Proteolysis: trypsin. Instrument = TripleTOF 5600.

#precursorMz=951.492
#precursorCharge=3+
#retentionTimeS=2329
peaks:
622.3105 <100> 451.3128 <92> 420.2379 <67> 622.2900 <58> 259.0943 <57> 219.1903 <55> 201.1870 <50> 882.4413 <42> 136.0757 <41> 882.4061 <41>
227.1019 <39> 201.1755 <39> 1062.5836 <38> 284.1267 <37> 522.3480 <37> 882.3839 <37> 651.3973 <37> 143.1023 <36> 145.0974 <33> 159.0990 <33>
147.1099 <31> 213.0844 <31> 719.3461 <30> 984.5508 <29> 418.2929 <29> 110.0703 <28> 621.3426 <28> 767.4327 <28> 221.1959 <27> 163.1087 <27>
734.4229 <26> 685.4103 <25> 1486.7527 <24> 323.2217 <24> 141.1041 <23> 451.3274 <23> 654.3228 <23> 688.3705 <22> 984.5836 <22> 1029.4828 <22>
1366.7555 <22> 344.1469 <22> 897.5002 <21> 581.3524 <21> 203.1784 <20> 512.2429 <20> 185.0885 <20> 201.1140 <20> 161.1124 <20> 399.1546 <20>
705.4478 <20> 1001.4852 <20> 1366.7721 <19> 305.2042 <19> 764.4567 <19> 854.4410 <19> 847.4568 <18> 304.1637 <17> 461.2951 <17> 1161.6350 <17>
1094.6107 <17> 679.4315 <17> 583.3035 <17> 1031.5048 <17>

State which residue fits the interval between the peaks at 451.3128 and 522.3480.
Difference 71.0352, in line with alanine (A) (residue mass 71.0371).

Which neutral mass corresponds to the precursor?
A neutral mass of 2851.454 Da follows from (m/z − 1.00728) × 3.

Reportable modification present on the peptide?
Yes, list an iTRAQ 8-plex tag on the N-terminus and an iTRAQ 8-plex tag on K20.

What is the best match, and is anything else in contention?
(itraq8)-DSDPYFQTLDPEGVGYLEAK(itraq8), 0.99

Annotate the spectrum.
mz,ion
136.0757,imm(Y)
420.2379,b1+
451.3128,y1+
522.3480,y2+
622.2900,b3+
651.3973,y3+
719.3461,b4+
882.4061,b5+
984.5508,y6+
1001.4852,a6+
1029.4828,b6+
1366.7555,y10+

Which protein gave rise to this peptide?
CDK5RAP3-like protein (Ahy_B02g060441, A0A445AIK6), residues 54 to 73.

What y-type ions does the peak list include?
y1, y2, y3, y6 and y10.

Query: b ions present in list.
b1, b3, b4, b5 and b6.